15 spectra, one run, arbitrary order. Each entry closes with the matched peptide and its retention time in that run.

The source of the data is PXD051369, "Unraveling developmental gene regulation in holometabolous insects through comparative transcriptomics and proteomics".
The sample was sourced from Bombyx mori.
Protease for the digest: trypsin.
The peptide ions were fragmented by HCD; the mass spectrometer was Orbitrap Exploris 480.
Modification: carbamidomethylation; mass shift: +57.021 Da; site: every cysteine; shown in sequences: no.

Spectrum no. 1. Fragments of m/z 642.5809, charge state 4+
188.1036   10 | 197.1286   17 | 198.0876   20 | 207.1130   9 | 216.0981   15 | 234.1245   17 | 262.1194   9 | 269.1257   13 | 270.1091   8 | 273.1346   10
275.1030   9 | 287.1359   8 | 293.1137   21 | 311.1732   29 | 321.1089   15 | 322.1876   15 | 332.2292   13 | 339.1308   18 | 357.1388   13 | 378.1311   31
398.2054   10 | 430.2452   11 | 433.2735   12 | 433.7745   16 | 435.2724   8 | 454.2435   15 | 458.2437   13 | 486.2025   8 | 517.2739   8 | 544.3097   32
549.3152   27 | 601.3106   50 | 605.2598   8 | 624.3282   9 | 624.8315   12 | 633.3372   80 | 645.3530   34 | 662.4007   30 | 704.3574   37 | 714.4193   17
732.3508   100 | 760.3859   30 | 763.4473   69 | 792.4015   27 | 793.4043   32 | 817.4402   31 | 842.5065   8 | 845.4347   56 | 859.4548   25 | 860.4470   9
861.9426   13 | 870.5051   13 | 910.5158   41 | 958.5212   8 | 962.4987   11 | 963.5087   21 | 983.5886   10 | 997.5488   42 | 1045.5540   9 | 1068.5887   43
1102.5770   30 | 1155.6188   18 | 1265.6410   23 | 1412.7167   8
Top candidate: ARPEFMLPVNFYGSVVDTPDGKK
Assignment confidence: confident, 99%
Runners-up: none in contention
Marked peaks: 270.1091 = PDG internal, 311.1732 = PVN internal, 332.2292 = y3, 398.2054 = PDGK internal, 454.2435 = b4, 458.2437 = PVNF internal, 544.3097 = y5, 601.3106 = b5, 645.3530 = y6, 704.3574 = a6, 732.3508 = b6, 760.3859 = y7, 817.4402 = a7, 845.4347 = b7, 859.4548 = y8, 861.9426 = y16(2+), 958.5212 = y9, 1045.5540 = y10, 1102.5770 = y11, 1265.6410 = y12, 1412.7167 = y13
Probable co-eluting peptide: QSASFTLNLFR/2 at m/z 642.34, with 216.0981 = b2, 287.1359 = b3, 322.1876 = y2, 435.2724 = y3, 549.3152 = y4, 662.4007 = y5, 763.4473 = y6, 910.5158 = y7, 962.4987 = b9, 997.5488 = y8, 1068.5887 = y9, 1155.6188 = y10
RT (min): 102.9

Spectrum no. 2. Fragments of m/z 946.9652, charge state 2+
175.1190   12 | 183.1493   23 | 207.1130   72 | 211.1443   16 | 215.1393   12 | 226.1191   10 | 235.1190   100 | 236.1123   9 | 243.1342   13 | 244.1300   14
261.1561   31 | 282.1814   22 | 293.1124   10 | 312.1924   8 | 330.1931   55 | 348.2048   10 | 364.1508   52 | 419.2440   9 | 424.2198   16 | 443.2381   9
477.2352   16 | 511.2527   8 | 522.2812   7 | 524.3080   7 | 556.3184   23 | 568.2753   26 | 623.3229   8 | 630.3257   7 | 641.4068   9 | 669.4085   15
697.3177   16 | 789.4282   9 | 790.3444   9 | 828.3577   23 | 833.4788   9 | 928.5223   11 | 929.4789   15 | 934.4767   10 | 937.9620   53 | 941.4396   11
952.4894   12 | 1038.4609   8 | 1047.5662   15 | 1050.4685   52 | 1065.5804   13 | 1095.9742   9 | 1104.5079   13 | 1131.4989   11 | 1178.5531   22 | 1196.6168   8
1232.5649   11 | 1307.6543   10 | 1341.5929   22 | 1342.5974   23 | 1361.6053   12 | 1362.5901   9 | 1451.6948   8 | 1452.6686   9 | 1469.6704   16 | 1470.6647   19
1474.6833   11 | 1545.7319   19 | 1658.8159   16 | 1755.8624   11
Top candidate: HPLALEQYLMEGSYNK
Assignment confidence: confident, 99%
Runners-up: none in contention
Marked peaks: 183.1493 = PL-CO internal, 211.1443 = PL internal, 215.1393 = LE-CO internal, 235.1190 = b2, 243.1342 = LE internal, 244.1300 = y2-NH3, 261.1561 = y2, 282.1814 = PLA internal, 330.1931 = b3-H2O, 348.2048 = b3, 419.2440 = b4, 424.2198 = y3, 511.2527 = y4, 524.3080 = PLALE internal, 568.2753 = y5, 697.3177 = y6, 789.4282 = b7, 828.3577 = y7, 934.4767 = b8-H2O, 937.9620 = precursor-H2O(2+), 941.4396 = y8, 952.4894 = b8, 1047.5662 = b9-H2O, 1065.5804 = b9, 1104.5079 = y9, 1196.6168 = b10, 1232.5649 = y10, 1307.6543 = b11-H2O, 1361.6053 = y11, 1451.6948 = b13-H2O, 1474.6833 = y12, 1545.7319 = y13, 1658.8159 = y14, 1755.8624 = y15
RT (min): 93.5

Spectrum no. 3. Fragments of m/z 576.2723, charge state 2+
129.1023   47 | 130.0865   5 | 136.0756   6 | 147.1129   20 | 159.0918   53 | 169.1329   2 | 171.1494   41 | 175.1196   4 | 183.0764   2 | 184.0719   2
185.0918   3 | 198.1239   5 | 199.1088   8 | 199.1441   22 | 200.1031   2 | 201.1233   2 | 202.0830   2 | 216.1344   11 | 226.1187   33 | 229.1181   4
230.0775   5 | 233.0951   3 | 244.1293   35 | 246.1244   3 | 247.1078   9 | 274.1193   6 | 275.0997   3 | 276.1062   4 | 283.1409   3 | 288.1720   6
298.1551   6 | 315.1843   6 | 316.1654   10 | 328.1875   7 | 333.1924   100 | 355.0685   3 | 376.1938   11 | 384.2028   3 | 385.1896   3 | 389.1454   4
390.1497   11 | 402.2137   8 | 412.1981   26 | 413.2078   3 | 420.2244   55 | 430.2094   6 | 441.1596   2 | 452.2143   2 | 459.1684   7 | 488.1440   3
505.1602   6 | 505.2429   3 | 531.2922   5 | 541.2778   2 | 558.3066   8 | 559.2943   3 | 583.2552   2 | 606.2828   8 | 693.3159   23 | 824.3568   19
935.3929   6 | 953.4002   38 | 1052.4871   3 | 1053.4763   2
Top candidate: VVEMSTEGSGR
Assignment confidence: confident, 99%
Runners-up: none in contention
Marked peaks: 171.1494 = a2, 175.1196 = y1, 184.0719 = GSG-H2O internal, 199.1441 = b2, 202.0830 = GSG internal, 328.1875 = b3, 376.1938 = y4, 606.2828 = y6, 693.3159 = y7, 824.3568 = y8, 935.3929 = y9-H2O, 953.4002 = y9
RT (min): 33.4

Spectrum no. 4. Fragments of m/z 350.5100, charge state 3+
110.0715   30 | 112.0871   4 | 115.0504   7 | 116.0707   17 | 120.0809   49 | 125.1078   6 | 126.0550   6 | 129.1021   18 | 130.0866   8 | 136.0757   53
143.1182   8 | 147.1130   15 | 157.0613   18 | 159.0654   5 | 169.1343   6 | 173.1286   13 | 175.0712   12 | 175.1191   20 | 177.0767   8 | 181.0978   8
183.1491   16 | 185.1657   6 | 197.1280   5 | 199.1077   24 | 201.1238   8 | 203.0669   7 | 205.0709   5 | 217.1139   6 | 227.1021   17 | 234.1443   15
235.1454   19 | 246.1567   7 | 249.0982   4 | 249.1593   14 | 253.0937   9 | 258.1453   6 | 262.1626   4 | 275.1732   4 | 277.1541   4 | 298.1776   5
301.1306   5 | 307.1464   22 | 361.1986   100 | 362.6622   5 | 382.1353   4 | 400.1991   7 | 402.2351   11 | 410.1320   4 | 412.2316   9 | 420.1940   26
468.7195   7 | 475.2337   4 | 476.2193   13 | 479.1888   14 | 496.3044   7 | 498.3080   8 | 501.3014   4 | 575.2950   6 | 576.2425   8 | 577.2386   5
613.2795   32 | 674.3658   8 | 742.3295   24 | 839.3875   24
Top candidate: LPPEHDWR
Assignment confidence: confident, 99%
Runners-up: none in contention
Marked peaks: 110.0715 = Imm-H, 112.0871 = Imm-R-NH3, 175.1191 = y1, 183.1491 = a2, 307.1464 = y4(2+), 361.1986 = y2, 362.6622 = y5-H2O(2+), 382.1353 = EHD internal, 420.1940 = y6(2+), 468.7195 = y7(2+), 479.1888 = PEHD internal, 576.2425 = PPEHD internal, 613.2795 = y4, 742.3295 = y5, 839.3875 = y6
RT (min): 41.7

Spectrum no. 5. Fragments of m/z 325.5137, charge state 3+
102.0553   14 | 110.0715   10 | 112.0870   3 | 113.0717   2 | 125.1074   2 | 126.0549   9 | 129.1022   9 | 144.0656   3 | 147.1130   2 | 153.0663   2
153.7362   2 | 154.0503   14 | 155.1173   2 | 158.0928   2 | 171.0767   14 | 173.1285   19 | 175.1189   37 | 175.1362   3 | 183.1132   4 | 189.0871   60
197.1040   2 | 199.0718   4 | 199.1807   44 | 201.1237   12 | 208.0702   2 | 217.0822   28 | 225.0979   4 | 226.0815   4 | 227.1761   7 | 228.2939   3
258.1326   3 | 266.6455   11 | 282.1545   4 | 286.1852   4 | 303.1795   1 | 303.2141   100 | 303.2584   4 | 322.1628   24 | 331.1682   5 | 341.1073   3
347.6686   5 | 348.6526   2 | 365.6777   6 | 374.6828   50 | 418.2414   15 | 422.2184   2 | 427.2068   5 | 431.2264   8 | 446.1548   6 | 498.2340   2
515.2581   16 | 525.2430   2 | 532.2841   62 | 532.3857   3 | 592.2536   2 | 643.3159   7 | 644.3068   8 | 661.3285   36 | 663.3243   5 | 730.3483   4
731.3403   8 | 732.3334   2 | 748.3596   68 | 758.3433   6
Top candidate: LLSENDKR
Assignment confidence: confident, 99%
Runners-up: none in contention
Marked peaks: 102.0553 = Imm-E, 112.0870 = Imm-R-NH3, 158.0928 = y1-NH3, 173.1285 = LS-CO internal, 175.1189 = y1, 183.1132 = LS-H2O internal, 189.0871 = SE-CO internal, 199.0718 = SE-H2O internal, 199.1807 = a2, 201.1237 = LS internal, 217.0822 = SE internal, 227.1761 = b2, 258.1326 = y4-NH3(2+), 266.6455 = y4(2+), 286.1852 = y2-NH3, 303.2141 = y2, 322.1628 = y5-H2O(2+), 331.1682 = y5(2+), 365.6777 = y6-H2O(2+), 374.6828 = y6(2+), 418.2414 = y3, 422.2184 = y7-H2O(2+), 431.2264 = y7(2+), 446.1548 = SEND internal, 515.2581 = y4-NH3, 532.2841 = y4, 643.3159 = y5-H2O, 644.3068 = y5-NH3, 661.3285 = y5, 730.3483 = y6-H2O, 748.3596 = y6
RT (min): 21.6

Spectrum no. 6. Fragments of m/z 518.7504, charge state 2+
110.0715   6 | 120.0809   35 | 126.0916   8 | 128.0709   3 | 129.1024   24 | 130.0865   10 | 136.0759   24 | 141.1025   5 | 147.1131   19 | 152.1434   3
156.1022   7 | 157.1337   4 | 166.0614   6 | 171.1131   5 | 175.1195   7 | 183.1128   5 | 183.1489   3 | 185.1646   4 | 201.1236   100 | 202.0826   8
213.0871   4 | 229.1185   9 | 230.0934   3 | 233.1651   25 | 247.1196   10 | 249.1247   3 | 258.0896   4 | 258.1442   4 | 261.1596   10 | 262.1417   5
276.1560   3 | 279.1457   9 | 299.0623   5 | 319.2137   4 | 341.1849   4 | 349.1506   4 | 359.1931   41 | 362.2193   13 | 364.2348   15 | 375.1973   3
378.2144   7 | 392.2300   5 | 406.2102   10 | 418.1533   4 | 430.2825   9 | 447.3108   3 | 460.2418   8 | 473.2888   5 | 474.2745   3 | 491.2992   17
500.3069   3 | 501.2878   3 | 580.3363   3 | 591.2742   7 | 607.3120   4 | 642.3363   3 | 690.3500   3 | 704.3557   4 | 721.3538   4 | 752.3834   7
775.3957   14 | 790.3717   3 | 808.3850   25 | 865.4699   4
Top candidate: DISNFTPDK
Assignment confidence: confident, 99%
Runners-up: none in contention
Marked peaks: 120.0809 = Imm-F, 129.1024 = y1-H2O, 130.0865 = y1-NH3, 147.1131 = y1, 201.1236 = a2, 202.0826 = SN internal, 213.0871 = PD internal, 229.1185 = b2, 249.1247 = FT internal, 262.1417 = y2, 341.1849 = y3-H2O, 349.1506 = SNF internal, 359.1931 = y3, 460.2418 = y4, 607.3120 = y5, 721.3538 = y6, 790.3717 = y7-H2O, 808.3850 = y7
RT (min): 55.8

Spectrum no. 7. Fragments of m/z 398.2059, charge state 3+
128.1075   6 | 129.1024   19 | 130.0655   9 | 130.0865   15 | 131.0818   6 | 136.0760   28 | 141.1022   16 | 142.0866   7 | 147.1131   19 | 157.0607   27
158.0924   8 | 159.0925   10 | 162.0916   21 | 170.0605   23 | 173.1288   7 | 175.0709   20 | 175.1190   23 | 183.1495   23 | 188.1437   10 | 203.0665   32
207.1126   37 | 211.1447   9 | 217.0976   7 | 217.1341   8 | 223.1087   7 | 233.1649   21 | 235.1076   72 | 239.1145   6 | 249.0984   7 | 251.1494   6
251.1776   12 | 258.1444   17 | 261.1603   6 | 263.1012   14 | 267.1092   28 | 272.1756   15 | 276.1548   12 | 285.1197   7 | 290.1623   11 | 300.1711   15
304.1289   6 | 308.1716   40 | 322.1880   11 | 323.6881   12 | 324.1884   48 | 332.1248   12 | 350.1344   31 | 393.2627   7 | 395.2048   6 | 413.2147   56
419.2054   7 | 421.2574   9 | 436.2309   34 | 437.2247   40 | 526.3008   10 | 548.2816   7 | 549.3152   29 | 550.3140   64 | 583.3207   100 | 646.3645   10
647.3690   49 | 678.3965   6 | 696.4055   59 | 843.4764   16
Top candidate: FSDFLGLHEK
Assignment confidence: confident, 99%
Runners-up: none in contention
Marked peaks: 129.1024 = y1-H2O, 130.0655 = y2-NH3(2+), 130.0865 = y1-NH3, 147.1131 = y1, 207.1126 = y3(2+), 217.0976 = b2-H2O, 235.1076 = b2, 258.1444 = y2-H2O, 276.1548 = y2, 308.1716 = GLH internal, 332.1248 = b3-H2O, 350.1344 = b3, 395.2048 = y3-H2O, 413.2147 = y3, 421.2574 = LGLH internal, 526.3008 = y4, 583.3207 = y5, 678.3965 = y6-H2O, 696.4055 = y6, 843.4764 = y7
RT (min): 75.7

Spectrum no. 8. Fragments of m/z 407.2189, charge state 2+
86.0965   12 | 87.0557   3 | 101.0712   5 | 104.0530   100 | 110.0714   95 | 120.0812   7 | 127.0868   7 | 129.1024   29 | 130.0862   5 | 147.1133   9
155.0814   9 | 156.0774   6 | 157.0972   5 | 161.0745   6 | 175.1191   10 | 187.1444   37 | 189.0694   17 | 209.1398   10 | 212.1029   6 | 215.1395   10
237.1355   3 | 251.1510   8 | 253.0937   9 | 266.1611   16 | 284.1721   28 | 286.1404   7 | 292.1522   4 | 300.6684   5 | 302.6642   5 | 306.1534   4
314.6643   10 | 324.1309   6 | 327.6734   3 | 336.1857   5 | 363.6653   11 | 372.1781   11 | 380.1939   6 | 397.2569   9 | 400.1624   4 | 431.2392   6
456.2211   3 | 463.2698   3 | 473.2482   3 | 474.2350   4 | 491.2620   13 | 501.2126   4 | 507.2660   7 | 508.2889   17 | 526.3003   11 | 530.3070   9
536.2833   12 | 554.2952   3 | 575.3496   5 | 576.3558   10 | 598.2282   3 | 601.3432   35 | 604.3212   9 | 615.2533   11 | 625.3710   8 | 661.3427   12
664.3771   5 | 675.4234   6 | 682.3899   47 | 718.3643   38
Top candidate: MGVELHK
Assignment confidence: confident, 99%
Runners-up: none in contention
Marked peaks: 86.0965 = Imm-L/I, 104.0530 = Imm-M, 110.0714 = Imm-H, 129.1024 = y1-H2O, 130.0862 = y1-NH3, 147.1133 = y1, 157.0972 = GV internal, 161.0745 = a2, 189.0694 = b2, 251.1510 = LH internal, 266.1611 = y2-H2O, 284.1721 = y2, 286.1404 = GVE internal, 380.1939 = ELH internal, 397.2569 = y3, 508.2889 = y4-H2O, 526.3003 = y4, 625.3710 = y5, 664.3771 = y6-H2O, 682.3899 = y6
RT (min): 36.4

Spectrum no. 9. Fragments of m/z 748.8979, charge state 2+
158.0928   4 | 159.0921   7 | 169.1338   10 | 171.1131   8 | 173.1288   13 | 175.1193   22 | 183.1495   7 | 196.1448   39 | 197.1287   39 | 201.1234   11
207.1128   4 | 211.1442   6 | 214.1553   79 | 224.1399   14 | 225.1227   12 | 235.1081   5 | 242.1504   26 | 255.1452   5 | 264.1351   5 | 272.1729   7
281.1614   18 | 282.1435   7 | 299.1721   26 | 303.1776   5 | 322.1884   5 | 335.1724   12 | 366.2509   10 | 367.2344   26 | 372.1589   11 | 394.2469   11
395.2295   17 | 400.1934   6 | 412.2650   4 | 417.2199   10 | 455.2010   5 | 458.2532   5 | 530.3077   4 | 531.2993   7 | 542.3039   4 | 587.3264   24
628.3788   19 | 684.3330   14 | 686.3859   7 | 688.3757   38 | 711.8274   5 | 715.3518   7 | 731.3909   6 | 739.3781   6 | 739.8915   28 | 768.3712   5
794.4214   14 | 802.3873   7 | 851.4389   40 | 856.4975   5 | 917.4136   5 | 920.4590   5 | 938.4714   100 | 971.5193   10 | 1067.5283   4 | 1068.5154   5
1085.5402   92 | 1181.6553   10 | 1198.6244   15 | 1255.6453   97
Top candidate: QIGLFSYTGLNQR
Assignment confidence: confident, 99%
Runners-up: none in contention
Marked peaks: 158.0928 = y1-NH3, 171.1131 = IG internal, 175.1193 = y1, 207.1128 = FS-CO internal, 214.1553 = a2, 224.1399 = b2-H2O, 225.1227 = b2-NH3, 235.1081 = FS internal, 242.1504 = b2, 281.1614 = b3-H2O, 282.1435 = b3-NH3, 299.1721 = b3, 303.1776 = y2, 394.2469 = b4-H2O, 395.2295 = b4-NH3, 400.1934 = y3-NH3, 417.2199 = y3, 530.3077 = y4, 542.3039 = b5-NH3, 587.3264 = y5, 688.3757 = y6, 739.8915 = precursor-H2O(2+), 851.4389 = y7, 920.4590 = y8-H2O, 938.4714 = y8, 1067.5283 = y9-H2O, 1068.5154 = y9-NH3, 1085.5402 = y9, 1198.6244 = y10, 1255.6453 = y11
RT (min): 96.1

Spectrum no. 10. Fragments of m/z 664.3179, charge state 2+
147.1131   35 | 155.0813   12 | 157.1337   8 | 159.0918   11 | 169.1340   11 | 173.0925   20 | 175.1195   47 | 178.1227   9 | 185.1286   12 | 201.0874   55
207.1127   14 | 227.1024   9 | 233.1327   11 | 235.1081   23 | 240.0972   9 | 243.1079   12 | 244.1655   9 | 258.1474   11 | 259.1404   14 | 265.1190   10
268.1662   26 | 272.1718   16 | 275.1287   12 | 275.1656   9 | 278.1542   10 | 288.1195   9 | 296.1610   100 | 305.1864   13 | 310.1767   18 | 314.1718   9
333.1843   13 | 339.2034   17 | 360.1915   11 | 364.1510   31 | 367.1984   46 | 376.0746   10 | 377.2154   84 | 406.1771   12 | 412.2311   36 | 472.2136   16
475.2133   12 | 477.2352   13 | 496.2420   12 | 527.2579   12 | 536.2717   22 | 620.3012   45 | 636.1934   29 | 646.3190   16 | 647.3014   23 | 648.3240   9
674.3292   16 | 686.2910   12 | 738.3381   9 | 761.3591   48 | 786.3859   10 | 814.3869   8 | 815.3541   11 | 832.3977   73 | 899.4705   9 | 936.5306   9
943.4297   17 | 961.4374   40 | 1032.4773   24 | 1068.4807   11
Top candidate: (pyro)-QALAEASFDHQK
Assignment confidence: confident, 99%
Runners-up: none in contention
Marked peaks: 147.1131 = y1, 155.0813 = a2, 157.1337 = AL-CO internal, 173.0925 = AE-CO internal, 185.1286 = AL internal, 201.0874 = AE internal, 207.1127 = SF-CO internal, 235.1081 = SF internal, 258.1474 = y2-NH3, 268.1662 = a3, 278.1542 = b3-H2O, 288.1195 = EAS internal, 296.1610 = b3, 314.1718 = LAE internal, 339.2034 = a4, 367.1984 = b4, 412.2311 = y3, 472.2136 = y8-H2O(2+), 496.2420 = b5, 527.2579 = y4, 674.3292 = y5, 761.3591 = y6, 814.3869 = y7-H2O, 832.3977 = y7, 943.4297 = y8-H2O, 961.4374 = y8, 1032.4773 = y9
RT (min): 62.4

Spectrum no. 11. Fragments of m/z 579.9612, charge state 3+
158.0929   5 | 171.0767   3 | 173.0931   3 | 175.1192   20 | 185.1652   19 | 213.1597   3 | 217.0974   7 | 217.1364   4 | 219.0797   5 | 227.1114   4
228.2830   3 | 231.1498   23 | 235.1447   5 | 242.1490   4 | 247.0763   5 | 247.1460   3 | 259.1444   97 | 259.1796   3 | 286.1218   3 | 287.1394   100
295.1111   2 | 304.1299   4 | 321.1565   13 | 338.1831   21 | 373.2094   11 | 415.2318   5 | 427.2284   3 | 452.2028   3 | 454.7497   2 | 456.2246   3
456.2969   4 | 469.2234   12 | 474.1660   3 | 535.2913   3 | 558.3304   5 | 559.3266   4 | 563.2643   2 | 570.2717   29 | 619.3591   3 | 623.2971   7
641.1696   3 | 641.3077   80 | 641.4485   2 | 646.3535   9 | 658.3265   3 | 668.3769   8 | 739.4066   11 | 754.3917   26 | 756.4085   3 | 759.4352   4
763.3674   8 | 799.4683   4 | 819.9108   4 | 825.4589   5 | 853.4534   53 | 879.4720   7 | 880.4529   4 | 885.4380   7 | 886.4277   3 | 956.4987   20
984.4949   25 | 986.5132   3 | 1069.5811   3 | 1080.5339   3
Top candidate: VLSRPDANMLATMYR
Assignment confidence: fairly confident, 90%
Runners-up: none in contention
Marked peaks: 158.0929 = y1-NH3, 173.0931 = AT internal, 175.1192 = y1, 185.1652 = a2, 213.1597 = b2, 295.1111 = MY internal, 321.1565 = y5(2+), 338.1831 = y2, 427.2284 = b8(2+), 456.2969 = b4, 469.2234 = y3, 570.2717 = y4, 623.2971 = y5-H2O, 641.3077 = y5, 668.3769 = b6, 739.4066 = b7, 754.3917 = y6, 763.3674 = y13(2+), 819.9108 = y14(2+), 825.4589 = a8, 853.4534 = b8, 885.4380 = y7, 956.4987 = a9, 984.4949 = b9
RT (min): 81.4

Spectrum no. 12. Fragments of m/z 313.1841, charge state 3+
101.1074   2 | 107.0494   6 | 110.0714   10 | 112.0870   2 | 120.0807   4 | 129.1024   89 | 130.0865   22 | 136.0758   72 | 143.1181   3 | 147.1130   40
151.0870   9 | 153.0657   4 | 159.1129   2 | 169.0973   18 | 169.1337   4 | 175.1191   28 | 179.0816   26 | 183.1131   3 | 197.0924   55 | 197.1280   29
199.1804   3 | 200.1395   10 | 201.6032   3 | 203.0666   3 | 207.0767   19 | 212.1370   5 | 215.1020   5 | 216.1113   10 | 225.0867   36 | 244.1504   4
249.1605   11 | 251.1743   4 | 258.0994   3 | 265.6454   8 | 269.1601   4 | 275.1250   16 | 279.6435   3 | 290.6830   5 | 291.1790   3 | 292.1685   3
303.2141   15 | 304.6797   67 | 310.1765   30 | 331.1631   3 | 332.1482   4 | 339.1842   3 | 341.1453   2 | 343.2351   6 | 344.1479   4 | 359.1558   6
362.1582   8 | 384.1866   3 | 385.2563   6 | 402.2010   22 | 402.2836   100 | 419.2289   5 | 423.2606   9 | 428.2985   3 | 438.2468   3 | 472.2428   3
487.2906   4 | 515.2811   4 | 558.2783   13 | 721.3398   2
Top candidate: AKSDILYK
Assignment confidence: confident, 98%
Runners-up: none in contention
Marked peaks: 101.1074 = Imm-K, 129.1024 = y1-H2O, 130.0865 = y1-NH3, 136.0758 = Imm-Y, 147.1130 = y1, 183.1131 = b2-NH3, 200.1395 = b2, 201.6032 = b4(2+), 212.1370 = y3(2+), 269.1601 = b3-H2O, 292.1685 = y2-H2O, 310.1765 = y2, 331.1631 = KSD internal, 384.1866 = b4-H2O, 402.2010 = b4, 423.2606 = y3, 487.2906 = a5, 515.2811 = b5
RT (min): 34.3

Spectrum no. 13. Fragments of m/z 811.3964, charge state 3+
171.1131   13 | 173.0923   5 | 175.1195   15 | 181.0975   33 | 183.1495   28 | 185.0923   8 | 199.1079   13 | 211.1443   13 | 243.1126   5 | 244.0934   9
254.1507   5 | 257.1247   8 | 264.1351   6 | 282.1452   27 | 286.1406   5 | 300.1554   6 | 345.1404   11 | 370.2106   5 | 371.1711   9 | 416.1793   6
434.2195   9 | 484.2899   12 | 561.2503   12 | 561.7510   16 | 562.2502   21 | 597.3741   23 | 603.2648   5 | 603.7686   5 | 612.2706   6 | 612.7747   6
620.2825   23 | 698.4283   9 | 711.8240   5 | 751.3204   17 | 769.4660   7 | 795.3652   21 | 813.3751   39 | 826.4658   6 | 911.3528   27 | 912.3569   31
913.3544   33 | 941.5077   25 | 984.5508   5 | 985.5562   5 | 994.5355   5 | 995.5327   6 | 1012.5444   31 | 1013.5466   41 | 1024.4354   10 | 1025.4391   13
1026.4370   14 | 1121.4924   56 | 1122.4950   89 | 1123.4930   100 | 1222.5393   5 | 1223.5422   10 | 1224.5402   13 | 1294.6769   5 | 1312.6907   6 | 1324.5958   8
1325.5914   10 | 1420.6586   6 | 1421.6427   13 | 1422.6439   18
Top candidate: KVNAAITAGDAPTTPLCMGECVR
Assignment confidence: confident, 99%
Runners-up: none in contention
Marked peaks: 175.1195 = y1, 211.1443 = b2-NH3, 244.0934 = AGD internal, 257.1247 = NAA internal, 282.1452 = PTT-H2O internal, 300.1554 = PTT internal, 345.1404 = TAGD internal, 370.2106 = NAAI internal, 434.2195 = y3, 484.2899 = b5, 561.2503 = y9(2+), 561.7510 = y9(2+) M+1, 562.2502 = y9(2+) M+2, 597.3741 = b6, 620.2825 = y5, 698.4283 = b7, 751.3204 = y6, 769.4660 = b8, 911.3528 = y7, 941.5077 = b10, 984.5508 = a11, 985.5562 = a11 M+1, 994.5355 = b11-H2O, 1012.5444 = b11, 1024.4354 = y8, 1121.4924 = y9, 1222.5393 = y10, 1294.6769 = b14-NH3
RT (min): 78.9

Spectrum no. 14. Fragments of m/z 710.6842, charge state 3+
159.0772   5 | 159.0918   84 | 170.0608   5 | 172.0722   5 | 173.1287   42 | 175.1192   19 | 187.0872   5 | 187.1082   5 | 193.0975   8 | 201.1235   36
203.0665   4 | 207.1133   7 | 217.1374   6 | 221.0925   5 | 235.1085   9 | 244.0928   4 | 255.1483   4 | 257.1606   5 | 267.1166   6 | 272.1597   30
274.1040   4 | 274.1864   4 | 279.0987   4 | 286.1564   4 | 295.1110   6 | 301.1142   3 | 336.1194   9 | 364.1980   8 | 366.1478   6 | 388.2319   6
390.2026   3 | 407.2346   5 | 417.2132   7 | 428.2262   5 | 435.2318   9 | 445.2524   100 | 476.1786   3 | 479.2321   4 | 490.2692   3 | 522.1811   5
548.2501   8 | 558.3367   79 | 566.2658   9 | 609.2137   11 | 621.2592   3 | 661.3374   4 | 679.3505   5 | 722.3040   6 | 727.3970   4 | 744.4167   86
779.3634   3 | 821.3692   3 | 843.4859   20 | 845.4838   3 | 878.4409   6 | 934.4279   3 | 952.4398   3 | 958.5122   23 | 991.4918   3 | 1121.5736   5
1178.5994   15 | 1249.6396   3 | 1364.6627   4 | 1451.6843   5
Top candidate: SLAYMLSDAGYDVWLGNVR
Assignment confidence: confident, 99%
Runners-up: none in contention
Marked peaks: 159.0918 = Imm-W, 172.0722 = GN internal, 173.1287 = a2, 175.1192 = y1, 193.0975 = GY-CO internal, 201.1235 = b2, 203.0665 = SD internal, 207.1133 = AY-CO internal, 221.0925 = GY internal, 235.1085 = AY internal, 244.0928 = DAG internal, 257.1606 = y2-NH3, 267.1166 = YM-CO internal, 272.1597 = b3, 274.1040 = SDA internal, 274.1864 = y2, 279.0987 = YD internal, 286.1564 = VW internal, 295.1110 = YM internal, 336.1194 = GYD internal, 364.1980 = y6-NH3(2+), 366.1478 = AYM internal, 388.2319 = y3, 417.2132 = b4-H2O, 428.2262 = y4-NH3, 445.2524 = y4, 479.2321 = LAYM internal, 548.2501 = b5-H2O, 558.3367 = y5, 566.2658 = b5, 661.3374 = b6-H2O, 679.3505 = b6, 727.3970 = y6-NH3, 744.4167 = y6, 843.4859 = y7, 934.4279 = b9-H2O, 952.4398 = b9, 958.5122 = y8, 1121.5736 = y9, 1178.5994 = y10, 1249.6396 = y11, 1364.6627 = y12, 1451.6843 = y13
RT (min): 112.5

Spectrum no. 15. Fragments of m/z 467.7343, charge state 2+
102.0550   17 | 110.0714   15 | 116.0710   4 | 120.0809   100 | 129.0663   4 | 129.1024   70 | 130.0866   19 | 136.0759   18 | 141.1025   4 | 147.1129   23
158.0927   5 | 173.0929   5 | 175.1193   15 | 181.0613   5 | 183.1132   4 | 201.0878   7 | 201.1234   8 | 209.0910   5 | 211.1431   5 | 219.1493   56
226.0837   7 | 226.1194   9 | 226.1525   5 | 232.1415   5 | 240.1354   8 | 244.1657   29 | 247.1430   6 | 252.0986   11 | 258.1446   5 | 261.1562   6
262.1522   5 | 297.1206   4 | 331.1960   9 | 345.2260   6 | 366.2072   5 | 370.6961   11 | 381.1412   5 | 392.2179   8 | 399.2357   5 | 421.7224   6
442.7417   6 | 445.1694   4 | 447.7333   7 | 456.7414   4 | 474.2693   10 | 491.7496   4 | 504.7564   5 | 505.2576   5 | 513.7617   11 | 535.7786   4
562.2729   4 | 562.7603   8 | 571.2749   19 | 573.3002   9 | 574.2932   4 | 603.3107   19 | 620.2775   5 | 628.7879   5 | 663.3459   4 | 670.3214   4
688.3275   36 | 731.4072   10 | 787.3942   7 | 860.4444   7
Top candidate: FVDGNASPK
Assignment confidence: confident, 99%
Runners-up: none in contention
Marked peaks: 120.0809 = Imm-F, 129.1024 = y1-H2O, 130.0866 = y1-NH3, 147.1129 = y1, 219.1493 = a2, 244.1657 = y2, 247.1430 = b2, 331.1960 = y3, 573.3002 = y6, 670.3214 = y7-H2O, 688.3275 = y7, 787.3942 = y8
RT (min): 29.7